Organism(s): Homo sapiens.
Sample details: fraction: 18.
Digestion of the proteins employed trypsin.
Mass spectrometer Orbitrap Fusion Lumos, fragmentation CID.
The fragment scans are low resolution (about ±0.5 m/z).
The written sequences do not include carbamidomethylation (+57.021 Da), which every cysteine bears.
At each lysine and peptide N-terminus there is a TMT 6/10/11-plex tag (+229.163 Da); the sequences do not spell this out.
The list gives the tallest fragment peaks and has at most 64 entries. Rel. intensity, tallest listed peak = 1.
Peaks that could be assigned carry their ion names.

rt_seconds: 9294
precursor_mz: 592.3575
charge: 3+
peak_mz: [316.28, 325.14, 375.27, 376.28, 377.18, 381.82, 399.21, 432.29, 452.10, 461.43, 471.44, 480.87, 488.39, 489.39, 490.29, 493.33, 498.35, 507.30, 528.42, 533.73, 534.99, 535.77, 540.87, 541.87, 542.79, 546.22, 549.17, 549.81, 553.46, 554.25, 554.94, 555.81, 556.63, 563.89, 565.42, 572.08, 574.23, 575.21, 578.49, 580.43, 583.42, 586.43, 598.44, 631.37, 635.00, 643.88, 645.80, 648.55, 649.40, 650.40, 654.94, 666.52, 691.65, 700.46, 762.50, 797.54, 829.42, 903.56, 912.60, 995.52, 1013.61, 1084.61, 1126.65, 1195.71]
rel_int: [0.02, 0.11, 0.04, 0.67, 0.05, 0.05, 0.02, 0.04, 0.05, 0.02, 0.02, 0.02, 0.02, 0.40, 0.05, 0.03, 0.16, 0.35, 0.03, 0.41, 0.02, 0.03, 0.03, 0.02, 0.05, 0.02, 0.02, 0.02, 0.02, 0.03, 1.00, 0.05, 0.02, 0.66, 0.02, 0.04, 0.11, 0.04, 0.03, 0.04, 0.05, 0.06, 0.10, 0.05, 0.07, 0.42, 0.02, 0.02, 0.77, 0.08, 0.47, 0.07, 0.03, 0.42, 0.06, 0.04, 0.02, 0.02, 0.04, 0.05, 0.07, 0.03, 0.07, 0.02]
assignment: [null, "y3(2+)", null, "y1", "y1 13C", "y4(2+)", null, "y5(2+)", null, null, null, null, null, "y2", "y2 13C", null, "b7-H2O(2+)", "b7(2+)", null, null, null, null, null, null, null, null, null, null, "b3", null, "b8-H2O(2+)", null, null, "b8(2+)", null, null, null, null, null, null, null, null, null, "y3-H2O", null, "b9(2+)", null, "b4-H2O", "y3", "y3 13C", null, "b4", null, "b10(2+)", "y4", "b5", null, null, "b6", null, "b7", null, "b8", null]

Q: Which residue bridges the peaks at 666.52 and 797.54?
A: The step is 131.02; methionine (M) has residue mass 131.04 and matches it.

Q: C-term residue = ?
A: Lysine (K)

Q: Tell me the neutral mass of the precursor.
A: 1774.051 Da, i.e. (m/z − 1.00728) × 3.

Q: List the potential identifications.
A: LPLLMDTLCLK (confidence 0.99)

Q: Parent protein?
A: Rho guanine nucleotide exchange factor 16 (ARHGEF16, Q5VV41), residues 430 to 440.

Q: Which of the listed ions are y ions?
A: y1, y2, y3, y4 and y5.

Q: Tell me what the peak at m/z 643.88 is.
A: Peak at m/z 643.88, assigned b9(2+): the first 9 residues (LPLLMDTLC), charge 2+.